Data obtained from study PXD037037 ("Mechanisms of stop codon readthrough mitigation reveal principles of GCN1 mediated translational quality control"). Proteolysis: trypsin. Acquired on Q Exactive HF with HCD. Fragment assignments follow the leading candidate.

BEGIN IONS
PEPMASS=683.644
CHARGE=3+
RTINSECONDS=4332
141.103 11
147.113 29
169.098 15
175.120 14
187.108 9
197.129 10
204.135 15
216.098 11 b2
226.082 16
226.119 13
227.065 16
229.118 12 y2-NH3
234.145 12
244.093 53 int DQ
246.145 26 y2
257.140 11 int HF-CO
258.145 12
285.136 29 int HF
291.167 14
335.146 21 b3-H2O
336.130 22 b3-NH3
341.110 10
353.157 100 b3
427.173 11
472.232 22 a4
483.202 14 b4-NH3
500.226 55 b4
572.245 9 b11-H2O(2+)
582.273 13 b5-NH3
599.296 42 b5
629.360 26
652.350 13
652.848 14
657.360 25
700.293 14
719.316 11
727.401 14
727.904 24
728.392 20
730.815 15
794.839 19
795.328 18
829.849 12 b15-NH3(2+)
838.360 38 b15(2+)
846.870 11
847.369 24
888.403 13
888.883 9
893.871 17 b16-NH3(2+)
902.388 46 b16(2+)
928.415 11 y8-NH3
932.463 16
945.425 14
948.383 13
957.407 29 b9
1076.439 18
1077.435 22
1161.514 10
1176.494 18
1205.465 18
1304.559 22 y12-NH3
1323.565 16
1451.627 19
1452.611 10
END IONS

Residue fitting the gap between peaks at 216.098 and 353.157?
The gap comes to 137.059. The residue that fits is histidine (H), residue mass 137.059.

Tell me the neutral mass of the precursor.
From (m/z − 1.00728) × 3 we get 2047.910 Da.

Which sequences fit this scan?
TNHFVEGGDFGNREDQIN (firm, 99%)

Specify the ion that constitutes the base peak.
m/z: 353.157 | Ion: b3 | Description: the first 3 residues (TNH), charge 1+

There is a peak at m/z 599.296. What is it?
m/z 599.296: b5, the first 5 residues (TNHFV), charge 1+.

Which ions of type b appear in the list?
b2, b3, b4, b5, b9, b15 and b16.